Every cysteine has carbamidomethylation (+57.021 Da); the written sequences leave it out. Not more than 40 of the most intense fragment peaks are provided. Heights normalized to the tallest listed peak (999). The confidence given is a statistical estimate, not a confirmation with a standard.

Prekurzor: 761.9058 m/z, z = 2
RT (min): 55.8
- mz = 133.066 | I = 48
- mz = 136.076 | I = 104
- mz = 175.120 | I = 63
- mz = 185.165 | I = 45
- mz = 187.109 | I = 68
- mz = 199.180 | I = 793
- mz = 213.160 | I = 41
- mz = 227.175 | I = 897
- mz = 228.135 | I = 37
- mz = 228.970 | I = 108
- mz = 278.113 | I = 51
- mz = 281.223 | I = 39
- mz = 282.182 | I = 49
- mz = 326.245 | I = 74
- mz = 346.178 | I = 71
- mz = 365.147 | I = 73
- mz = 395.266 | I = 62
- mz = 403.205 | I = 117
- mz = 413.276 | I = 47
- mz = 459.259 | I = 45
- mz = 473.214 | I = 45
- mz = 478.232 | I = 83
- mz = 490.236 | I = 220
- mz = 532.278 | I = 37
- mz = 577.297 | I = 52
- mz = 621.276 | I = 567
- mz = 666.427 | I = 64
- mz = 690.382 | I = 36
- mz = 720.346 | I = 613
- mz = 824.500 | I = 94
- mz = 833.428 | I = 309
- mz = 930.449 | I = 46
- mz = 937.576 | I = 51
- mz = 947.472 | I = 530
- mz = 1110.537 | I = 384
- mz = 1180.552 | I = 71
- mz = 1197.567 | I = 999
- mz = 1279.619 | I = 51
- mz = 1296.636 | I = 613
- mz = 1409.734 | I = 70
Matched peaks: {"1197.567": "y11", "227.175": "b2", "199.180": "a2", "1296.636": "y12", "720.346": "y7", "621.276": "y6", "947.472": "y9", "1110.537": "y10", "833.428": "y8", "490.236": "y5", "403.205": "y4", "136.076": "imm Y", "478.232": "internal-SYNL", "326.245": "b3", "365.147": "internal-SYN", "1180.552": "y11-NH3", "187.109": "internal-VS", "175.120": "y1", "395.266": "b4-H2O", "1279.619": "y12-NH3", "278.113": "internal-YN", "413.276": "b4", "930.449": "y9-NH3", "185.165": "internal-LV-CO", "473.214": "y5-NH3", "213.160": "internal-LV", "690.382": "b6"}
Interpretation: ILVSYNLVMSGNGR
Posterior probability: 99%
Modified residues: none | Formula: C66H111N19O20S | Theoretical neutral mass: 1521.7973 Da | Precursor mass error: -0.2 ppm | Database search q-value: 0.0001
Probably co-isolated: GIGEGATIGTPPALLR, charge 2, m/z 761.93; its peaks: b3 228.135, y6 666.427, y8 824.500, y9 937.576

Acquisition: Experimental condition: organism: Metallosphaera javensis; material: whole cells; treatment: none (host monoculture). Protein cleavage by trypsin. Fragmentation: HCD; instrument: Orbitrap Exploris 480.